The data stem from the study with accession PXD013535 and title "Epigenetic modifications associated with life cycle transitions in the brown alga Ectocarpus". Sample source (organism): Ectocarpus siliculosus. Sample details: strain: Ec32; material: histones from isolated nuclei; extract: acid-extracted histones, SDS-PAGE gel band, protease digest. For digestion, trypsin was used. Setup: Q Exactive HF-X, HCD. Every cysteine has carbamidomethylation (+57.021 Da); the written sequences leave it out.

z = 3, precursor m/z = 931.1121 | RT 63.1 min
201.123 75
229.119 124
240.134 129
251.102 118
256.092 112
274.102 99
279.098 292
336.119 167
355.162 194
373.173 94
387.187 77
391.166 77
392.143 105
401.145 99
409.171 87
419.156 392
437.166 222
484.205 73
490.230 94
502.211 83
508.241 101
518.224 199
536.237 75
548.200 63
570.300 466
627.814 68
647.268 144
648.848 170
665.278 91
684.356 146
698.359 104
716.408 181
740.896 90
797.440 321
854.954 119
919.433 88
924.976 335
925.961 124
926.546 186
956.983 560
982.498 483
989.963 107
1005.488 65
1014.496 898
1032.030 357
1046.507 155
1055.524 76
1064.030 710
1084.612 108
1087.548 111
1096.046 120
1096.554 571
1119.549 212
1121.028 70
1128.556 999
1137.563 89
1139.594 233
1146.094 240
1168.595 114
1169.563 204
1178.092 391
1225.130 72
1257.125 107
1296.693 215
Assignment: YDGTVEVDGM[Oxidation]DLILDGQ[Deamidated]RVPTSHTR
Reliability: leaning
Assignments:
y6	698.359
y10	1139.594
y10 2+	570.300
y11 2+	627.814
y12 2+	684.356
y13 2+	740.896
y15 2+	854.954
y17 2+	956.983
y18 2+	1014.496
y19 2+	1064.030
y20 2+	1128.556
y21 2+	1178.092
y23 2+	1257.125
b2	279.098
b3	336.119
b4	437.166
b5	536.237
b6	665.278
y18-CH4SO 2+	982.498
y18-H2O 2+	1005.488
y19-CH4SO 2+	1032.030
y19-NH3 2+	1055.524
y20-CH4SO 2+	1096.554
y20-H2O 2+	1119.549
y21-CH4SO 2+	1146.094
y21-NH3 2+	1169.563
b4-H2O	419.156
b5-H2O	518.224
b6-H2O	647.268
a2	251.102
a4	409.171
a5	508.241
int TV	201.123
int VE	229.119
int DGT-H2O	256.092
int DGT	274.102
int DGTV	373.173
int GTVE	387.187